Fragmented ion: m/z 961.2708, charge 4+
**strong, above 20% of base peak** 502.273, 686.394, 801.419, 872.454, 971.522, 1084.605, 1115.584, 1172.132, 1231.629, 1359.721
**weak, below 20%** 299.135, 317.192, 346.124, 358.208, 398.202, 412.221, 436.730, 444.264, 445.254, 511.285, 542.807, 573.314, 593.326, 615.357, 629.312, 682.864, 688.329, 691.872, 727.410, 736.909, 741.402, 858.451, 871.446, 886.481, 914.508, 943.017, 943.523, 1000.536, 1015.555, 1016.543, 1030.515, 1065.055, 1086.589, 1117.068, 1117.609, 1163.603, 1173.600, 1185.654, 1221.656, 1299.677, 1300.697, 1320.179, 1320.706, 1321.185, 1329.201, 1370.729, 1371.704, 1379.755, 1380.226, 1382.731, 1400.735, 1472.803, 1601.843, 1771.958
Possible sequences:
* KAMLEDIAVLTGGTVITEDLGLELKDTTIDALGQAAR (prob. 0.99)
Mods: none; Chemical formula: C166H285N43O58S; Theoretical neutral mass: 3841.0394 Da; Mass error: +3.8 ppm; Matched intensity: 83%; Bonds covered: 27 of 36; Protein: Chaperonin GroEL (groEL, Q8CWW6); Location: 284-320; Taxon: Streptococcus mutans; Residues the ladder does not order: K1-L4, G13-T14, G21-L22, D26-T27, I29-D30, A35-R37
Ions assigned: 317.192 y3, 346.124 int(TED), 436.730 b8++, 444.264 b4, 445.254 y4, 502.273 y5, 542.807 b10++, 573.314 b5, 593.326 b11++, 615.357 y6, 686.394 y7, 688.329 b6, 691.872 b14-H2O++, 736.909 y14++, 741.402 b15-H2O++, 801.419 b7, 872.454 b8, 886.481 y17++, 914.508 y9, 943.017 y18++, 943.523 a9, 971.522 b9, 1000.536 y19++, 1015.555 y10, 1065.055 y20++, 1084.605 b10, 1115.584 y21++, 1163.603 y22-NH3++, 1172.132 y22++, 1185.654 b11, 1221.656 y23++, 1231.629 y12, 1300.697 y25++, 1320.179 y26-H2O++, 1320.706 y26-NH3++, 1329.201 y26++, 1359.721 y13, 1370.729 y27-H2O++, 1382.731 b14-H2O, 1400.735 b14, 1472.803 y14, 1601.843 y15, 1771.958 y17

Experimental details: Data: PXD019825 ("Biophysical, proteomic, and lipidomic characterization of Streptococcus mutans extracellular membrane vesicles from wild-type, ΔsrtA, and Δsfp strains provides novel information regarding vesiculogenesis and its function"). Species sampled: Streptococcus mutans serotype C. The sample: material: cytoplasmic membrane; medium: Terleckyj defined medium; genotype: srtA deletion. Proteins were digested with trypsin. Acquisition was done on Q Exactive HF.